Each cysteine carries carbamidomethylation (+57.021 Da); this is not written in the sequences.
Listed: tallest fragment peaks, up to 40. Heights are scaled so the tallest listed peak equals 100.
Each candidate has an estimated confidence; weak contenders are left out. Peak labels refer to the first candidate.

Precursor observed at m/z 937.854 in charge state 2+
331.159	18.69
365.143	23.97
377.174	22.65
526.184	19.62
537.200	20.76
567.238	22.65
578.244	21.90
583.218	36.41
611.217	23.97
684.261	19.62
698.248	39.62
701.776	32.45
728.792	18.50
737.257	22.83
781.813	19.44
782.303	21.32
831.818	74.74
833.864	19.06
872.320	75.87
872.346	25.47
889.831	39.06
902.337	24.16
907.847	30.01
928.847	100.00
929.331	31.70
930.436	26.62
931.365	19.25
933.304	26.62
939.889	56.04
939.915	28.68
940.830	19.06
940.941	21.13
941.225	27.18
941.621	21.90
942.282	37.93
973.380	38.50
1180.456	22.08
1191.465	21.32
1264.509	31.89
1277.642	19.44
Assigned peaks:
377.174 y3 +SDR
537.200 y4 +C
684.261 y5 +F
872.320 y7 +GM
973.380 y8 +T
1264.509 y11 +SGF
831.818 y14^2 +TCH
611.217 b5
698.248 b6 +S
902.337 b8 +GF
737.257 b7-H2O
928.847 parent-H2O^2
929.331 parent-NH3^2
Candidate peptides:
  PDTCHSGFTGMFCSDR | very strong, 99%
Modified residues: only the fixed ones
Monoisotopic mass: 1873.7182 Da
Intensity explained: 43%
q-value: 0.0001
Observed mass: 1873.693 Da
Cleavage: one end was not made by the enzyme
Order not fixed by the main ion series: P1-D2, T3-H5, G7-F8, G10-M11, S14-R16

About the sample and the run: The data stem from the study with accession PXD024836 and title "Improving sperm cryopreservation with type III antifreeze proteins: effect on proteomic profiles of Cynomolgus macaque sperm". Conditions of this sample: organism: Macaca fascicularis; material: sperm. Peptides were produced with trypsin as the protease. Instrument of acquisition: timsTOF Pro.